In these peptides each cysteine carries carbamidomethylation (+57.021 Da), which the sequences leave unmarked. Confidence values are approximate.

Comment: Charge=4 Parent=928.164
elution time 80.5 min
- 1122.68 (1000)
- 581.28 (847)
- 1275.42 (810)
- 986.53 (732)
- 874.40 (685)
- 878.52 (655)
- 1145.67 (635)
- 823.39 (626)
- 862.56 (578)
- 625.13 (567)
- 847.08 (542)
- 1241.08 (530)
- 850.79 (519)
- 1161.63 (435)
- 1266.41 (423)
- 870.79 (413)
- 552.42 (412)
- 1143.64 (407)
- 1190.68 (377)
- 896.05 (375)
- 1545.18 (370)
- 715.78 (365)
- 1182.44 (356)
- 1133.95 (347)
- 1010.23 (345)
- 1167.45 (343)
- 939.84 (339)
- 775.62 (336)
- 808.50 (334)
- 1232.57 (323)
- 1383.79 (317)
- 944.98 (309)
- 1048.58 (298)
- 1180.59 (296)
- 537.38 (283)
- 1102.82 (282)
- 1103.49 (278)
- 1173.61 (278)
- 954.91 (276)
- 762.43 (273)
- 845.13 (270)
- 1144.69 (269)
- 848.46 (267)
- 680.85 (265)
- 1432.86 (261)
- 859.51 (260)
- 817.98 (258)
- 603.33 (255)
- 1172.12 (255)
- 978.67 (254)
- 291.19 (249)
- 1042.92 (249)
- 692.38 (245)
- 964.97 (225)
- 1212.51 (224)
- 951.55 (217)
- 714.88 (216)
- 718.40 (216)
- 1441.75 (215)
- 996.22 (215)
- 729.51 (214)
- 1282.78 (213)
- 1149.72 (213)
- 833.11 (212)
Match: unknown
Measured neutral mass: 3708.627 Da

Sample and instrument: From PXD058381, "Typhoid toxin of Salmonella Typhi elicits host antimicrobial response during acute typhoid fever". Sample species: Homo sapiens. Recorded for this sample: material: blood plasma, immunodepleted of 14 abundant proteins. The protein sample was treated with trypsin for digestion. Mass spectrometer LTQ Orbitrap Elite, fragmentation CID. Expect fragment mass errors of up to 0.5 m/z.